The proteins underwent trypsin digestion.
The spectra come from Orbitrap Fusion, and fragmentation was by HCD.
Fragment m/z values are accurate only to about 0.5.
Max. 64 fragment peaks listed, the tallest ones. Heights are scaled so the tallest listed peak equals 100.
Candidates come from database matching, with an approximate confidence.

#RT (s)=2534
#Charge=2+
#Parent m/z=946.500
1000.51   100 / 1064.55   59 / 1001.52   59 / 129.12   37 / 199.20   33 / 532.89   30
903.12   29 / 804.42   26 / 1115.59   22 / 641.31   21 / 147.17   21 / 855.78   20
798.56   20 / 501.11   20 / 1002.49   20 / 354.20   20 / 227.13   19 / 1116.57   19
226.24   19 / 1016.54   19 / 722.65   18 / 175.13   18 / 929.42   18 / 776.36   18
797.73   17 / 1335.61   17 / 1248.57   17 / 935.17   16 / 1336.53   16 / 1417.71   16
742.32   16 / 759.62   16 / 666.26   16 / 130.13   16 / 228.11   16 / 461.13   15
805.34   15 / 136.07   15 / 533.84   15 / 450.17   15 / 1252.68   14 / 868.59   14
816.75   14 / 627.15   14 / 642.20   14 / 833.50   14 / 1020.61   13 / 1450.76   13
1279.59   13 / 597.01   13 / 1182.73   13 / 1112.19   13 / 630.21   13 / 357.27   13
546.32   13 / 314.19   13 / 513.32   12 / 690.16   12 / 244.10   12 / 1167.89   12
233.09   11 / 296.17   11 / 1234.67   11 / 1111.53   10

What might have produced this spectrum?
LLSENGYDPVYGARPLK (confident)

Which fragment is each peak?
129.12 y1-H2O; 136.07 immonium Y; 147.17 y1; 199.20 a2; 227.13 b2; 296.17 b3-H2O; 314.19 b3; 357.27 y3; 513.32 y4; 641.31 y6; 804.42 y7; 805.34 y7 M+1; 833.50 y15^2+; 1000.51 y9; 1001.52 y9 M+1; 1115.59 y10; 1116.57 y10 M+1; 1335.61 y12; 1336.53 y12 M+1